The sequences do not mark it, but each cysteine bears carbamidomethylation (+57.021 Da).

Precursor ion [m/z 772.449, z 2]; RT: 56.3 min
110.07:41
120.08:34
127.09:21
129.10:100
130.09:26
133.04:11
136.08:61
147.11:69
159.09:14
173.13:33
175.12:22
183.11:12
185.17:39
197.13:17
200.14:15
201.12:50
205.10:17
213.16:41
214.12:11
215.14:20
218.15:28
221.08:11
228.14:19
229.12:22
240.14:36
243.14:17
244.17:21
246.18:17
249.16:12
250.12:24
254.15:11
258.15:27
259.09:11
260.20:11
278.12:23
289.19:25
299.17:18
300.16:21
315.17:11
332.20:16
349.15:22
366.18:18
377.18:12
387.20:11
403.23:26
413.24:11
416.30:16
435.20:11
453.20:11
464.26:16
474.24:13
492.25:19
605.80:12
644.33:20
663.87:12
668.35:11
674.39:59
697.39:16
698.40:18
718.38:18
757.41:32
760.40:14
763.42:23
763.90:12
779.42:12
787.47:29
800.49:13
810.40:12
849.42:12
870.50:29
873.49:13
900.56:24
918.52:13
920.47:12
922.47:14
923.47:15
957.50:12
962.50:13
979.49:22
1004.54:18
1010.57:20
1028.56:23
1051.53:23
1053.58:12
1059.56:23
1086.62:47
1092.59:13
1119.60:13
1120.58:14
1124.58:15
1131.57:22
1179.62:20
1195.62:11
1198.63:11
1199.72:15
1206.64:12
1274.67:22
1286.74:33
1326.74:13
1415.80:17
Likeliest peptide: KQ[+0.9840]SLGELIGTLNAAK - high
Calculated monoisotopic mass: 1542.8617 Da | Explained intensity: 38% | Source protein: Triosephosphate isomerase (TPI1, P60174) | Location: 19-33 | Precursor neutral mass: 1542.883 Da
Fragment assignments: y1-H2O at 129.10 | y1-NH3 at 130.09 | y1 at 147.11 | y2-H2O at 200.14 | y2-NH3 at 201.12 | y2 at 218.15 | b2-H2O at 240.14 | b2 at 258.15 | y3 at 289.19 | LNA internal at 299.17 | LGE internal at 300.16 | y4 at 403.23 | LGEL internal at 413.24 | b6 at 644.33 | b13 2+ at 663.87 | y7 at 674.39 | b7 at 757.41 | y8 at 787.47 | b8 at 870.50 | y9 at 900.56 | b10-H2O at 1010.57 | b10 at 1028.56 | y11 at 1086.62 | y12 at 1199.72 | y13 at 1286.74 | b13 at 1326.74

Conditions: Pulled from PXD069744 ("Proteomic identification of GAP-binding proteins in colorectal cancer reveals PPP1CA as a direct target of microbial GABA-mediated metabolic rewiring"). The specimen is from Homo sapiens. Recorded for this sample: strain: RKO; material: cell lysate; health: colorectal cancer; treatment: vehicle (DMSO). Enzymatic digestion was performed using trypsin. Fragmentation was carried out by HCD, with Orbitrap Fusion Lumos as the instrument.